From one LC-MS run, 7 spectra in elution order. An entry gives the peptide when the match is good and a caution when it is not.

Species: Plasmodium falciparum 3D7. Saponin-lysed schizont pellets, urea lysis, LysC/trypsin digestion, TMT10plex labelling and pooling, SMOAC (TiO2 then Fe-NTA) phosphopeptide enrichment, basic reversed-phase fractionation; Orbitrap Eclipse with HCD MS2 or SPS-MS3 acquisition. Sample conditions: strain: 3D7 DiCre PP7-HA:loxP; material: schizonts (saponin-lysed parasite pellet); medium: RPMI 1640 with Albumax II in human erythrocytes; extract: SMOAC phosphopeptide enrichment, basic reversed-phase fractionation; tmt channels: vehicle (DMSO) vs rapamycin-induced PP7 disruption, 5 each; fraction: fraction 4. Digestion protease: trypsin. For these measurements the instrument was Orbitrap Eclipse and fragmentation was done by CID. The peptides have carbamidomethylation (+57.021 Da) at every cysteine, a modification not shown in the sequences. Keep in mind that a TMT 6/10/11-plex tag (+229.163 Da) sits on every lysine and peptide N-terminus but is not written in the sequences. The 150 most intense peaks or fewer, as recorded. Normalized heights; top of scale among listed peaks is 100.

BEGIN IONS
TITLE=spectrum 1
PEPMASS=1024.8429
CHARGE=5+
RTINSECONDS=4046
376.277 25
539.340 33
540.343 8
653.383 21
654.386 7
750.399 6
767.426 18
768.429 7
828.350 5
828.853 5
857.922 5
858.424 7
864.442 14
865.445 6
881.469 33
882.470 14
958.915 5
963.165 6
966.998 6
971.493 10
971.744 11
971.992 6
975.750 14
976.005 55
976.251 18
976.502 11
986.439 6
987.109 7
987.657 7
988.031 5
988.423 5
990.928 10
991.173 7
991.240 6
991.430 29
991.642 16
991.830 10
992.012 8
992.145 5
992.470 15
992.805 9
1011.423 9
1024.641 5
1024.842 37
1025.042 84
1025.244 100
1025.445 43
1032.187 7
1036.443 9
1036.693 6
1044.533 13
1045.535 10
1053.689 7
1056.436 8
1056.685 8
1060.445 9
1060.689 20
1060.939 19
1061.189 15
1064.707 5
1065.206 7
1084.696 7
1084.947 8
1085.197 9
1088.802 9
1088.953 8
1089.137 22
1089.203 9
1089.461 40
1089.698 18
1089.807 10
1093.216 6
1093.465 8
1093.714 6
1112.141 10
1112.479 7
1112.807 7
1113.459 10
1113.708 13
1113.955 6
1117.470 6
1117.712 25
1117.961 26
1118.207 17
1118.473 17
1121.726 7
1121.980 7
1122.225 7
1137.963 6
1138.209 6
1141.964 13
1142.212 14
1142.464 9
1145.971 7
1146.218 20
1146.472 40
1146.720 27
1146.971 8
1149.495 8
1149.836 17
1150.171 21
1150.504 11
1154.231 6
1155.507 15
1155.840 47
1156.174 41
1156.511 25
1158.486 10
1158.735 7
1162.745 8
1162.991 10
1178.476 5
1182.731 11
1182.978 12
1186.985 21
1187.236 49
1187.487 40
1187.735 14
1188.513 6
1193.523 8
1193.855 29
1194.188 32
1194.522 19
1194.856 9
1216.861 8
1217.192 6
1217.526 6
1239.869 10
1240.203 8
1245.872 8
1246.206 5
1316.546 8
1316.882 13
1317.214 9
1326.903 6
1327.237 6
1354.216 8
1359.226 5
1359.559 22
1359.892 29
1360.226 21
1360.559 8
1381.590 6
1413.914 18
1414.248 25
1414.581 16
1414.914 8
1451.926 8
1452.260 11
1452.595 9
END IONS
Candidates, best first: {"QYHINDDTLRNDSNNSNYDHNNTCESINS[Phospho]SNEYNNNYK via the M+1 peak": "20%", "QY[Phospho]HINDDTLRNDSNNSNYDHNNTCESINSSNEYNNNYK via the M+1 peak": "15%", "QYHINDDTLRNDSNNSNYDHNNTCESINSS[Phospho]NEYNNNYK via the M+1 peak": "15%", "QYHINDDTLRNDSNNS[Phospho]NYDHNNTCESINSSNEYNNNYK via the M+1 peak": "10%"}
These differ only in where the modification sits.
Precursor neutral mass: 5119.178 Da (M+1 peak)
Ions assigned for the leading candidate: 1025.244 (prec^5 3rd isotope); 1025.042 (prec^5 2nd isotope); 1155.840 (b27^3 isotope); 1156.174 (b27^3 2nd isotope); 1024.842 (prec^5 isotope); 539.340 (y2); 881.469 (y5); 1194.188 (b28^3 2nd isotope); 1359.892 (b32^3 2nd isotope); 1193.855 (b28^3 isotope); 376.277 (y1); 1156.511 (b27^3 3rd isotope); 1359.559 (b32^3 isotope); 1089.137 (b25^3 isotope); 1360.226 (b32^3 3rd isotope); 653.383 (y3); 1194.522 (b28^3 3rd isotope); 767.426 (y4); 1155.507 (b27^3); 882.470 (y5 isotope); 864.442 (y5-NH3); 1044.533 (y6); 1045.535 (y6 isotope); 1088.802 (b25^3); 1193.523 (b28^3); 540.343 (y2 isotope); 858.424 (b12^2 isotope); 654.386 (y3 isotope); 768.429 (y4 isotope); 865.445 (y5-NH3 isotope); 750.399 (y4-NH3); 1188.513 (y18-H3PO4^2); 1024.641 (prec^5); 1359.226 (b32^3); 857.922 (b12^2); 828.350 (y11^2); 828.853 (y11^2 isotope)

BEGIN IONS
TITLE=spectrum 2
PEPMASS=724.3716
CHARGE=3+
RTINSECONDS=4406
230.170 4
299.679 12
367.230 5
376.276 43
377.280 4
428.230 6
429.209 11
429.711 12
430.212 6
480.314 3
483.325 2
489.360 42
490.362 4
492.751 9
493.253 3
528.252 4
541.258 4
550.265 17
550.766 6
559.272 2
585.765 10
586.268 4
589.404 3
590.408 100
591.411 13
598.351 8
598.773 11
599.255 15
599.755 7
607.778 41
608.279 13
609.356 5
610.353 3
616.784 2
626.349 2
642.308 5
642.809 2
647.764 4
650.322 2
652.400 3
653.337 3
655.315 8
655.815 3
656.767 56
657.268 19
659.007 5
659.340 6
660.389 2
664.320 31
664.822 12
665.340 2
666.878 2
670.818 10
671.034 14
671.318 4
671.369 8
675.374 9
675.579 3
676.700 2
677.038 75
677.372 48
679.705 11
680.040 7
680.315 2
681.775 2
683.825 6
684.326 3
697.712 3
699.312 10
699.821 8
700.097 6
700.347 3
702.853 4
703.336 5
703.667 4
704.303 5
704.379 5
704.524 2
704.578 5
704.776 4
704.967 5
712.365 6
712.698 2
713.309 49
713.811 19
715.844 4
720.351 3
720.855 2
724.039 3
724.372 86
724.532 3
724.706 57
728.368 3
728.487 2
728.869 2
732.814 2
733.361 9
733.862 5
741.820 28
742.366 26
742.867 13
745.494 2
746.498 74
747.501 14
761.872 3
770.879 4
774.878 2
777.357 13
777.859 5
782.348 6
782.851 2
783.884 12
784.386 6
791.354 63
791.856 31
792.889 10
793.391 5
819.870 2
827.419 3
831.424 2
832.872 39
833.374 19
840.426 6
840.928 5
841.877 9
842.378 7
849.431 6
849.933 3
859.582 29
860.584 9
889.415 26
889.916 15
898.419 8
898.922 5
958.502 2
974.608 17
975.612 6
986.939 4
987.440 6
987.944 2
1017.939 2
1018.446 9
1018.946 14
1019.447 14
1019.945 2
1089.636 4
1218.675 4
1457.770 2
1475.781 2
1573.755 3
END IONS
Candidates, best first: {"PRDSTS[Phospho]EDDIGVTIK": "60%", "PRDS[Phospho]TSEDDIGVTIK": "20%", "PRDST[Phospho]SEDDIGVTIK": "20%"}
These differ only in where the modification sits.
Taxon: Plasmodium falciparum | Precursor neutral mass: 2170.093 Da
Ions assigned for the leading candidate: 590.408 (y3); 724.372 (prec^3); 746.498 (y5); 791.354 (b12^2); 724.706 (prec^3 isotope); 656.767 (b9^2); 713.309 (b10^2); 376.276 (y1); 489.360 (y2); 607.778 (b9-H3PO4^2); 832.872 (b13-H2O^2); 791.856 (b12^2 isotope); 664.320 (b10-H3PO4^2); 859.582 (y6); 741.820 (b11^2); 742.366 (b12-H3PO4^2); 889.415 (b14-H2O^2); 713.811 (b10^2 isotope); 833.374 (b13-H2O^2 isotope); 657.268 (b9^2 isotope); 974.608 (y7); 550.265 (b8-H3PO4^2); 889.916 (b14-H2O^2 isotope); 599.255 (b8^2); 747.501 (y5 isotope); 742.867 (b12-H3PO4^2 isotope); 608.279 (b9-H3PO4^2 isotope); 591.411 (y3 isotope); 664.822 (b10-H3PO4^2 isotope); 299.679 (b3^2); 792.889 (b13-H3PO4^2); 841.877 (b13^2); 492.751 (b7-H3PO4^2); 860.584 (y6 isotope); 598.351 (b3); 898.419 (b14^2); 599.755 (b8^2 isotope); 842.378 (b13^2 isotope); 428.230 (b6-H3PO4^2); 550.766 (b8-H3PO4^2 isotope); 975.612 (y7 isotope); 782.348 (b12-H2O^2); 849.431 (b14-H3PO4^2); 793.391 (b13-H3PO4^2 isotope); 704.303 (b10-H2O^2); 898.922 (b14^2 isotope); 490.362 (y2 isotope); 647.764 (b9-H2O^2); 1089.636 (y8); 230.170 (intact tag); 1218.675 (y9); 377.280 (y1 isotope); 493.253 (b7-H3PO4^2 isotope); 1573.755 (y12); 849.933 (b14-H3PO4^2 isotope); 728.487 (y5-H2O); 782.851 (b12-H2O^2 isotope); 732.814 (b11-H2O^2); 1475.781 (y12-H3PO4); 483.325 (b2)

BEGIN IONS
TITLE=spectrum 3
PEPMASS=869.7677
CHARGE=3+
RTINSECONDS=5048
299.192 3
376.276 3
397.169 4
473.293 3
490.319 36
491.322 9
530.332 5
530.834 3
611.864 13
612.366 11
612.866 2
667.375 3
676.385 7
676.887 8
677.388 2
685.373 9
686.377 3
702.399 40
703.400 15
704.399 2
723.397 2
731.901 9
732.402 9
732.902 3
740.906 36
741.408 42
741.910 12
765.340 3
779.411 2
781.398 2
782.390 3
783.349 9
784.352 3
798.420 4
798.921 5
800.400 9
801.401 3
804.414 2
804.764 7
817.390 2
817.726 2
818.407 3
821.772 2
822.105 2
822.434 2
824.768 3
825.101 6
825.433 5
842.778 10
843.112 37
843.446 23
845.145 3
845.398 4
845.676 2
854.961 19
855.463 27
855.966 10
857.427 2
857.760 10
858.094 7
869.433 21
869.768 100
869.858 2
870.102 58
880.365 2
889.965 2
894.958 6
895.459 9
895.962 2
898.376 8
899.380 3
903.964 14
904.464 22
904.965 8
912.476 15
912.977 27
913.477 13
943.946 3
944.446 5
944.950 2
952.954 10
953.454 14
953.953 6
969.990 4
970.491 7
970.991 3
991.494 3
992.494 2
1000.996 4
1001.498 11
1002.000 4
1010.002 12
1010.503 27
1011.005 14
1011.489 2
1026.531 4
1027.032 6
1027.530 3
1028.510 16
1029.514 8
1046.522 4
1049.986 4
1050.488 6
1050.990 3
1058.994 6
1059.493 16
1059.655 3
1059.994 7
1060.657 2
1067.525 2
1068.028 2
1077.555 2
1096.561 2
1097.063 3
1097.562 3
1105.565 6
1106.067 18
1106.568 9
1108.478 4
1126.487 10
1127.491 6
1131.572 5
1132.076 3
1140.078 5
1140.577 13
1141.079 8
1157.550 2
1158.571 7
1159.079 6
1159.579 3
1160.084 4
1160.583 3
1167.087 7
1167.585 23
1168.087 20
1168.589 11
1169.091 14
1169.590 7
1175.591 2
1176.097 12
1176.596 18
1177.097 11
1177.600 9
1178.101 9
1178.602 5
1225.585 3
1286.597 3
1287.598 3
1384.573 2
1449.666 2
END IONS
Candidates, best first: {"S[Phospho]GTLDDIDEEYKPDNK via the M+1 peak": "90%", "SGT[Phospho]LDDIDEEYKPDNK via the M+1 peak": "10%"}
These differ only in where the modification sits.
PTMs: phosphorylation on S1 | Explained intensity: 70% | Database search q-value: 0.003 | Taxon: Plasmodium falciparum | Precursor neutral mass: 2606.281 Da (M+1 peak)
Ions assigned for the leading candidate: 869.768 (prec^3 isotope); 870.102 (prec^3 2nd isotope); 741.408 (y8^2 isotope); 702.399 (y4); 490.319 (y2); 740.906 (y8^2); 1010.503 (b14-H3PO4^2 isotope); 912.977 (y11^2 isotope); 855.463 (y10^2 isotope); 904.464 (b12-H3PO4^2 isotope); 869.433 (prec^3); 854.961 (y10^2); 1106.067 (y15^2 isotope); 1028.510 (b8-H3PO4); 1059.493 (b14^2 isotope); 703.400 (y4 isotope); 912.476 (y11^2); 953.454 (b12^2 isotope); 903.964 (b12-H3PO4^2); 1011.005 (b14-H3PO4^2 2nd isotope); 611.864 (y6^2); 913.477 (y11^2 2nd isotope); 1010.002 (b14-H3PO4^2); 741.910 (y8^2 2nd isotope); 612.366 (y6^2 isotope); 952.954 (b12^2); 1126.487 (b8); 855.966 (y10^2 2nd isotope); 800.400 (b6-H3PO4); 731.901 (y8-H2O^2); 732.402 (y8-H2O^2 isotope); 1106.568 (y15^2 2nd isotope); 491.322 (y2 isotope); 685.373 (b5-H3PO4); 783.349 (b5); 904.965 (b12-H3PO4^2 2nd isotope); 898.376 (b6); 1029.514 (b8-H3PO4 isotope); 676.887 (y7^2 isotope); 676.385 (y7^2); 1059.994 (b14^2 2nd isotope); 970.491 (y12^2 isotope); 1127.491 (b8 isotope); 1050.488 (b14-H2O^2 isotope); 1058.994 (b14^2); 1105.565 (y15^2); 1027.032 (y13^2 isotope); 953.953 (b12^2 2nd isotope); 944.446 (b12-NH3^2); 798.921 (y9^2 isotope); 530.332 (y5^2); 397.169 (b1); 1108.478 (b8-H2O); 1049.986 (b14-H2O^2); 969.990 (y12^2); 1026.531 (y13^2); 798.420 (y9^2); 1050.990 (b14-H2O^2 2nd isotope); 801.401 (b6-H3PO4 isotope); 1097.063 (y15-H2O^2 isotope); 943.946 (b12-H2O^2); 473.293 (y2-NH3); 970.991 (y12^2 2nd isotope); 732.902 (y8-H2O^2 2nd isotope); 1059.655 (y5); 530.834 (y5^2 isotope); 784.352 (b5 isotope); 686.377 (b5-H3PO4 isotope); 1286.597 (b10-H3PO4); 1097.562 (y15-H2O^2 2nd isotope); 899.380 (b6 isotope); 376.276 (y1); 1287.598 (b10-H3PO4 isotope); 667.375 (y7-H2O^2); 765.340 (b5-H2O); 1027.530 (y13^2 2nd isotope); 779.411 (internal EEYK); 1157.550 (b9-H3PO4); 944.950 (b12-NH3^2 isotope); 677.388 (y7^2 2nd isotope); 704.399 (y4 2nd isotope); 612.866 (y6^2 2nd isotope); 1060.657 (y5 isotope); 1384.573 (b10); 1096.561 (y15-H2O^2); 1449.666 (b11-H3PO4); 880.365 (b6-H2O)

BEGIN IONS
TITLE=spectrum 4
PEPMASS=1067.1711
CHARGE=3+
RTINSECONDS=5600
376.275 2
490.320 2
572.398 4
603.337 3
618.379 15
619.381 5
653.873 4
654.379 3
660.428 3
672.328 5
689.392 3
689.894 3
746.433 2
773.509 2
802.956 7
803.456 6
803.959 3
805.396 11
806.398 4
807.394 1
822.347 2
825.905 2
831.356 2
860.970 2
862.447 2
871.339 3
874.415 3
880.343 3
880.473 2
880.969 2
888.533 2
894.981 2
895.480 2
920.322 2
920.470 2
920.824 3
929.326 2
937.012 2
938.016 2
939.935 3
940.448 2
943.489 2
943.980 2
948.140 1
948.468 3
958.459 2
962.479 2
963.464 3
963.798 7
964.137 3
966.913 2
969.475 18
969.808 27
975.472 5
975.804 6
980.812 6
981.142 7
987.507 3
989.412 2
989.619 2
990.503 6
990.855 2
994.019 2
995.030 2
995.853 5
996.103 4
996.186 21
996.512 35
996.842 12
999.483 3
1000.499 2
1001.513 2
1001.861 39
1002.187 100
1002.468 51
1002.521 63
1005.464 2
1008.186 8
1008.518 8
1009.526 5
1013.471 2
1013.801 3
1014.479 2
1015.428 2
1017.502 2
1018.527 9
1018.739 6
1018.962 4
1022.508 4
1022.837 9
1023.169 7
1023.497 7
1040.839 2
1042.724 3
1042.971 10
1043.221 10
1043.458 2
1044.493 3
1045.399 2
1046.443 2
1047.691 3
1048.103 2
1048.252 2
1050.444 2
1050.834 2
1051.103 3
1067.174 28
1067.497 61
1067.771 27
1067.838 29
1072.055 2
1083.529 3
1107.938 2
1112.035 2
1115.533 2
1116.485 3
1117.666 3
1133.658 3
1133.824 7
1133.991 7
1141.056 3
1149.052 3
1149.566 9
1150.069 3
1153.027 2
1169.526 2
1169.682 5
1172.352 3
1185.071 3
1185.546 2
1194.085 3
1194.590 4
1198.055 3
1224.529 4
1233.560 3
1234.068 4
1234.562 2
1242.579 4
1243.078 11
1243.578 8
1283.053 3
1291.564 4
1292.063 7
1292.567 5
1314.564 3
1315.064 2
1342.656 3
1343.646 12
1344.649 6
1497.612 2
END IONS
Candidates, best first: {"EMLSDS[Phospho]LNNS[Phospho]N[Deamidated]NIASKEDGQGK": "60%", "EMLSDS[Phospho]LN[Deamidated]NS[Phospho]NNIASKEDGQGK": "20%", "EMLSDS[Phospho]LNN[Deamidated]S[Phospho]NNIASKEDGQGK": "5%"}
Taxon: Plasmodium falciparum | Precursor neutral mass: 3198.491 Da
Ions assigned for the leading candidate: 1067.174 (prec^3); 618.379 (y4); 1243.078 (b18-H3PO4^2 isotope); 805.396 (b5); 1243.578 (b18-H3PO4^2 2nd isotope); 1292.063 (b18^2 isotope); 802.956 (y11^2); 803.456 (y11^2 isotope); 619.381 (y4 isotope); 1292.567 (b18^2 2nd isotope); 653.873 (y8^2); 1242.579 (b18-H3PO4^2); 1291.564 (b18^2); 806.398 (b5 isotope); 603.337 (b3); 803.959 (y11^2 2nd isotope); 689.392 (y9^2); 654.379 (y8^2 isotope); 874.415 (b6-H3PO4); 689.894 (y9^2 isotope); 1283.053 (b18-NH3^2); 1185.071 (b17-H3PO4^2); 987.507 (b7-H3PO4); 1198.055 (y17^2); 1497.612 (b11-H3PO4); 1169.526 (b16^2); 894.981 (y13-H3PO4^2); 376.275 (y1); 862.447 (y6); 895.480 (y13-H3PO4^2 isotope); 807.394 (b5 2nd isotope)

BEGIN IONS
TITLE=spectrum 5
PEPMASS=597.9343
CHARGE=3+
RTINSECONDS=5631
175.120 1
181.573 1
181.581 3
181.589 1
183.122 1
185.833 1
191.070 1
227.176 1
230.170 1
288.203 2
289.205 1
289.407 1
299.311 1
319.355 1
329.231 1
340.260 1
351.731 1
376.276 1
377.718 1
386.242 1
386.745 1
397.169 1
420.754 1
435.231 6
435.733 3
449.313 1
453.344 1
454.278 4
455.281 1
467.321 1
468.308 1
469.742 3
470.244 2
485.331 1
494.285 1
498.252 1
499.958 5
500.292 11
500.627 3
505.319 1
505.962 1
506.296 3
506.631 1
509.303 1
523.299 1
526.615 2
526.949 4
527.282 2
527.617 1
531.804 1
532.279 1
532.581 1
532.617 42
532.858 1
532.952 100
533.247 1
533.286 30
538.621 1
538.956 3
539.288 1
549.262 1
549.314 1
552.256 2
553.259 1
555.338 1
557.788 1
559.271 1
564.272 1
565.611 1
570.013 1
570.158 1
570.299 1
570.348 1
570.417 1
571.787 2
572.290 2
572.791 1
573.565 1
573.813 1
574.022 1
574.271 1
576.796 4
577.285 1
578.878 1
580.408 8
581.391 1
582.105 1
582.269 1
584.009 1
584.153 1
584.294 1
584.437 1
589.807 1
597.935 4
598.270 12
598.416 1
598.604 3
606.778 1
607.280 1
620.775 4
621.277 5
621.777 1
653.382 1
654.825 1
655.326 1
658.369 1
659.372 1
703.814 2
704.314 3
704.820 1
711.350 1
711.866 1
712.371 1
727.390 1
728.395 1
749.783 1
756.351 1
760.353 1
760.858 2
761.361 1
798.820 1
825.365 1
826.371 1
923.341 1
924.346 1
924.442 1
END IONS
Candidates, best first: {"S[Phospho]KDS[Phospho]GFPS[Phospho]IR": "90%"}
PTMs: phosphorylation on S1, phosphorylation on S4 and phosphorylation on S8 | Explained intensity: 18% | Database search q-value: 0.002 | Taxon: Plasmodium falciparum | Precursor neutral mass: 1790.781 Da
Ions assigned: 435.231 (b3^2); 621.277 (b6^2 isotope); 597.935 (prec^3); 620.775 (b6^2); 454.278 (y4-H3PO4); 469.742 (b4-H3PO4^2); 435.733 (b3^2 isotope); 704.314 (b8-H3PO4^2 isotope); 552.256 (y4); 572.290 (b6-H3PO4^2 isotope); 760.858 (b9-H3PO4^2 isotope); 703.814 (b8-H3PO4^2); 571.787 (b6-H3PO4^2); 470.244 (b4-H3PO4^2 isotope); 288.203 (y2); 825.365 (y7-H3PO4); 455.281 (y4-H3PO4 isotope); 658.369 (y6-H3PO4); 760.353 (b9-H3PO4^2); 386.242 (b3-H3PO4^2); 621.777 (b6^2 2nd isotope); 553.259 (y4 isotope); 659.372 (y6-H3PO4 isotope); 230.170 (intact tag); 826.371 (y7-H3PO4 isotope); 572.791 (b6-H3PO4^2 2nd isotope); 386.745 (b3-H3PO4^2 isotope); 761.361 (b9-H3PO4^2 2nd isotope); 923.341 (y7); 704.820 (b8-H3PO4^2 2nd isotope); 498.252 (b5-H3PO4^2); 377.718 (b2^2); 289.205 (y2 isotope); 756.351 (y6); 397.169 (b1); 175.120 (y1)

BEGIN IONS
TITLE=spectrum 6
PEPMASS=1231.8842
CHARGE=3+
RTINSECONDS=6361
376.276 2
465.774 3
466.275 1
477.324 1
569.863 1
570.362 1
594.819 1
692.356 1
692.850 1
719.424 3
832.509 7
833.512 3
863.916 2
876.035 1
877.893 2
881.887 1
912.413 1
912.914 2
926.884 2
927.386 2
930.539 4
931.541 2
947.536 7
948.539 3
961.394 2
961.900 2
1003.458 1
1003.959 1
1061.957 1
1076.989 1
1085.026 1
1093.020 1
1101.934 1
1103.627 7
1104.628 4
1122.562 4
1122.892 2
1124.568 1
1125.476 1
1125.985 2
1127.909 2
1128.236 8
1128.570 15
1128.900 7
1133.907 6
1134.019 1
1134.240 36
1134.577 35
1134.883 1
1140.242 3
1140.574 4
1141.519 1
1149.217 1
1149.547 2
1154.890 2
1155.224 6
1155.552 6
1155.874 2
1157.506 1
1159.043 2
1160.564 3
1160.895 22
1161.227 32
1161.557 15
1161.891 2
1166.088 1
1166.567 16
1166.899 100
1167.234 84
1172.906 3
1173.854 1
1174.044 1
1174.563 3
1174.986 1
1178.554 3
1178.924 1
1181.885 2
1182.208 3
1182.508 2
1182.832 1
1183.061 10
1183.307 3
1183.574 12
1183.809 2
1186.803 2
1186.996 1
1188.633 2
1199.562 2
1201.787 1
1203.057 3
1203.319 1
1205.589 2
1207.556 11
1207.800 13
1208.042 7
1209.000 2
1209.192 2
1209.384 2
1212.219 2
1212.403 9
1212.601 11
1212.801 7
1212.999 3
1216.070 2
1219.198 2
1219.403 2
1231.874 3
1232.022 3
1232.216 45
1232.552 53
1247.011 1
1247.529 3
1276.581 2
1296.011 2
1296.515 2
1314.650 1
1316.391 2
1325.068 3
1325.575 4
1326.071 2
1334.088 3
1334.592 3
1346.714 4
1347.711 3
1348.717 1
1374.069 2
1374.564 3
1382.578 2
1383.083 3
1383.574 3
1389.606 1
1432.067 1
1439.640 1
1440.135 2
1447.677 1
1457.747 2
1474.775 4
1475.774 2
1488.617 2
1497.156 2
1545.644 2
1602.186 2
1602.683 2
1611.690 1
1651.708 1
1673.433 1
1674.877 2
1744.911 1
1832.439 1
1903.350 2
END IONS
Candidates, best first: {"NKNDEEGS[Phospho]S[Phospho]CLS[Phospho]SLQNEGVDINQTK": "90%", "NKNDEEGS[Phospho]S[Phospho]CLSS[Phospho]LQNEGVDINQTK": "5%"}
These differ only in where the modification sits.
PTMs: phosphorylation on S8, phosphorylation on S9 and phosphorylation on S12 | Explained intensity: 13% | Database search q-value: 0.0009 | Taxon: Plasmodium falciparum | Precursor neutral mass: 3692.631 Da
Ions assigned for the leading candidate: 832.509 (y5); 947.536 (y6); 1103.627 (y8); 1346.714 (y10); 930.539 (b4); 1325.575 (b19-H3PO4^2 isotope); 1104.628 (y8 isotope); 1474.775 (y11); 1325.068 (b19-H3PO4^2); 1347.711 (y10 isotope); 719.424 (y4); 1374.564 (b19^2 isotope); 465.774 (b4^2); 948.539 (y6 isotope); 833.512 (y5 isotope); 961.900 (b12-H3PO4^2 isotope); 1296.011 (b17^2); 961.394 (b12-H3PO4^2); 1374.069 (b19^2); 1125.985 (b15-H3PO4^2 isotope); 877.893 (b11-H3PO4^2); 1188.633 (b6); 931.541 (b4 isotope); 376.276 (y1); 1674.877 (y13); 927.386 (b11^2 isotope); 926.884 (b11^2); 1296.515 (b17^2 isotope); 1457.747 (y11-NH3); 1326.071 (b19-H3PO4^2 2nd isotope); 1182.508 (b16-H3PO4^2); 1475.774 (y11 isotope); 1125.476 (b15-H3PO4^2); 1348.717 (y10 2nd isotope); 594.819 (b6^2); 1101.934 (b14-NH3^2); 466.275 (b4^2 isotope); 1141.519 (y17^2); 1247.011 (b17-H3PO4^2); 477.324 (y2)

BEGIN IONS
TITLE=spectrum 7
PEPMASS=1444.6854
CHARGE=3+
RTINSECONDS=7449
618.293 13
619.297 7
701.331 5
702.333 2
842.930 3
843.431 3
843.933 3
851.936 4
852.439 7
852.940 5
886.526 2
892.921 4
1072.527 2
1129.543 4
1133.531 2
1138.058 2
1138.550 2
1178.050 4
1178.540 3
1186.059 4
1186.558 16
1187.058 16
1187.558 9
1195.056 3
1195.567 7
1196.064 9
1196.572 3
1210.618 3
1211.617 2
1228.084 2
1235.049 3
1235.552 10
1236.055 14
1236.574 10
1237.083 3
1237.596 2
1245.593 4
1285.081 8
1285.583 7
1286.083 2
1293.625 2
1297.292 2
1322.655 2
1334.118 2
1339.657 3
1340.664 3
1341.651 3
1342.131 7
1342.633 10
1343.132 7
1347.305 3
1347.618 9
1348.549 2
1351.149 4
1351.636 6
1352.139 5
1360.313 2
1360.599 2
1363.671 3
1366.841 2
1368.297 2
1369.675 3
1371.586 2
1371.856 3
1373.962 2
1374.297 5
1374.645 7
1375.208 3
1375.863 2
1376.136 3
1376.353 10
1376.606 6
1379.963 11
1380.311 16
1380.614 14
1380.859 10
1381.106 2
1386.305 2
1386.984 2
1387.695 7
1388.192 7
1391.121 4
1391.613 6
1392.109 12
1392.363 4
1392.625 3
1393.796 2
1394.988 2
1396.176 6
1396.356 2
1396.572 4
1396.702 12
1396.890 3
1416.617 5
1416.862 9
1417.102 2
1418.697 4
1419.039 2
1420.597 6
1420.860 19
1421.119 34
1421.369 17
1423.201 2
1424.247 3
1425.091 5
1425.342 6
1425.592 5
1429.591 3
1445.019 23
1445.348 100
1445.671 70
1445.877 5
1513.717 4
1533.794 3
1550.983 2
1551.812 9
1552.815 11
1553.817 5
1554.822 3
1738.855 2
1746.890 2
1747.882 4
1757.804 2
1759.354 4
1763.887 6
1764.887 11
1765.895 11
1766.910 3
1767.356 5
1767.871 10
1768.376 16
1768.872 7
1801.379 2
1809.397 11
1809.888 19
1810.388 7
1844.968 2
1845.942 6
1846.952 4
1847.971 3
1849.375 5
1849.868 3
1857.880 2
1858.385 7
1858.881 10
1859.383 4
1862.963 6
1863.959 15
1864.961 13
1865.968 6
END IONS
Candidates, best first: {"KN[Deamidated]IEMNTENINTDDM[Oxidation]DDTNNNNNKNNDDK via the M+1 peak": "10%", "KNIEMN[Deamidated]TENINTDDM[Oxidation]DDTNNNNNKNNDDK via the M+1 peak": "10%", "KNIEMNTEN[Deamidated]INTDDM[Oxidation]DDTNNNNNKNNDDK via the M+1 peak": "10%", "KNIEMNTENIN[Deamidated]TDDM[Oxidation]DDTNNNNNKNNDDK via the M+1 peak": "10%"}
Precursor neutral mass: 4331.034 Da (M+1 peak)
Ions assigned for the leading candidate: 1863.959 (y12 isotope); 1236.055 (y17^2 isotope); 1864.961 (y12 2nd isotope); 1392.109 (b20-NH3^2 2nd isotope); 1235.552 (y17^2); 1862.963 (y12); 1865.968 (y12 3rd isotope); 1845.942 (y12-NH3); 1391.613 (b20-NH3^2 isotope); 1178.050 (y16^2); 1846.952 (y12-NH3 isotope); 1391.121 (b20-NH3^2); 1847.971 (y12-NH3 2nd isotope); 1235.049 (b17^2); 1533.794 (b9); 1334.118 (b19-NH3^2); 1844.968 (b12-NH3)